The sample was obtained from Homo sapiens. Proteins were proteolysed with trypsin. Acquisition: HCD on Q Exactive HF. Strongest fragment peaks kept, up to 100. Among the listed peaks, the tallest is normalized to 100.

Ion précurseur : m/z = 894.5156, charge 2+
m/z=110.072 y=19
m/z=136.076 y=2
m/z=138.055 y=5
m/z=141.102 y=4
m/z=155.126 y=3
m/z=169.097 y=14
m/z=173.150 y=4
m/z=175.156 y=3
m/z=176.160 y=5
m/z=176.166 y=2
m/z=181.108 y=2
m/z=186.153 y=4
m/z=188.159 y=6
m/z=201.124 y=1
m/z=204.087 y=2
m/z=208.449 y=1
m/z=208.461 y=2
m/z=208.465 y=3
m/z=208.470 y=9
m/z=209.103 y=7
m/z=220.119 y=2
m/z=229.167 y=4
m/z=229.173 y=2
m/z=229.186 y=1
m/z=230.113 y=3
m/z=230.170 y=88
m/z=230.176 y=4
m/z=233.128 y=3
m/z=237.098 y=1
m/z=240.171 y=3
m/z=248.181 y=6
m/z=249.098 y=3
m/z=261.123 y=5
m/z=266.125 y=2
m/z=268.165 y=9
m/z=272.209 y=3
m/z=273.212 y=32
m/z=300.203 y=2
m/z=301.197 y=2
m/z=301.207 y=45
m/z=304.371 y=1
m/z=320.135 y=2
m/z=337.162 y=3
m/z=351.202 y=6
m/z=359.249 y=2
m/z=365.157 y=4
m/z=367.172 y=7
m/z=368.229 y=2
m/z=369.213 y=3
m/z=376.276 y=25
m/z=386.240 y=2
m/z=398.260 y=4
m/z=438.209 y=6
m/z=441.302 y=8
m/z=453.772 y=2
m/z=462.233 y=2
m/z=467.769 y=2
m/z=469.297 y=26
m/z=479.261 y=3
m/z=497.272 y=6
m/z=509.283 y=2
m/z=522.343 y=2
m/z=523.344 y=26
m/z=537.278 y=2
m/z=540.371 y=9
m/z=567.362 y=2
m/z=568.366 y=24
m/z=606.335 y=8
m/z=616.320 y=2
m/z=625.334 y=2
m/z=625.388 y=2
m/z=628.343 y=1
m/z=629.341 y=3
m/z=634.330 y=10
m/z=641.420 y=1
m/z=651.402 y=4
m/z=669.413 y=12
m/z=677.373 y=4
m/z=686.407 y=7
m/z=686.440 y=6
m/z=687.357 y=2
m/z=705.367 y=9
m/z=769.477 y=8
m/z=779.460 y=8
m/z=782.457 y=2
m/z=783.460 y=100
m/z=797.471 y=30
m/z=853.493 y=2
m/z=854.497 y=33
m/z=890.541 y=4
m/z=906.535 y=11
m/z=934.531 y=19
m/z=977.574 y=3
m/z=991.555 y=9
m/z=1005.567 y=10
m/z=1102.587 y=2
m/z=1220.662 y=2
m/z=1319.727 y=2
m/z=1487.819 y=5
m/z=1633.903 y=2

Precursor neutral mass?
The m/z less the proton mass (1.00728), all multiplied by 2, is 1787.017 Da.

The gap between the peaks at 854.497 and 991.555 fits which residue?
With a residue mass of 137.059, histidine (H) matches the gap of 137.058.

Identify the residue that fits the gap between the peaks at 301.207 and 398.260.
Peak-to-peak difference 97.053; matches proline (P), residue mass 97.053.

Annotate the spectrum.
  110.072 imm. H
  136.076 imm. Y
  141.102 internal PA-CO
  169.097 internal PA
  181.108 internal HA-CO
  201.124 internal VT
  209.103 internal HA
  230.113 internal TQ
  230.170 intact tag
  233.128 internal PY-CO
  261.123 internal PY
  266.125 internal QH
  268.165 internal PAV
  273.212 a1
  301.207 b1
  337.162 internal QHA
  359.249 y1-NH3
  367.172 internal TQH
  369.213 internal PAVT
  376.276 y1
  398.260 b2
  438.209 internal TQHA
  441.302 a3
  467.769 b7^2+
  469.297 b3
  497.272 internal PAVTQ
  523.344 y2
  540.371 a4
  568.366 b4
  634.330 internal PAVTQH
  641.420 a5
  651.402 b5-H2O
  669.413 b5
  686.407 y3
  769.477 a6
  779.460 b6-H2O
  783.460 y4
  797.471 b6
  854.497 y5
  906.535 a7
  934.531 b7
  977.574 a8
  991.555 y6
  1005.567 b8
  1102.587 y7-NH3
  1220.662 y8
  1319.727 y9
  1487.819 y11

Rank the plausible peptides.
[+229.1629]-APAVTQHAPYFK[+229.1629]
Certainty: firm, 99%
Could also be: -

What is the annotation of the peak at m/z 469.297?
Peak at m/z 469.297, assigned b3: the first 3 residues (APA), charge 1+.

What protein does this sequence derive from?
Thioredoxin-dependent peroxide reductase, mitochondrial (PRDX3, P30048), residues 62 to 73.

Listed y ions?
y1, y2, y3, y4, y5, y6, y8, y9 and y11.

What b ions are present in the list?
b1, b2, b3, b4, b5, b6, b7 and b8.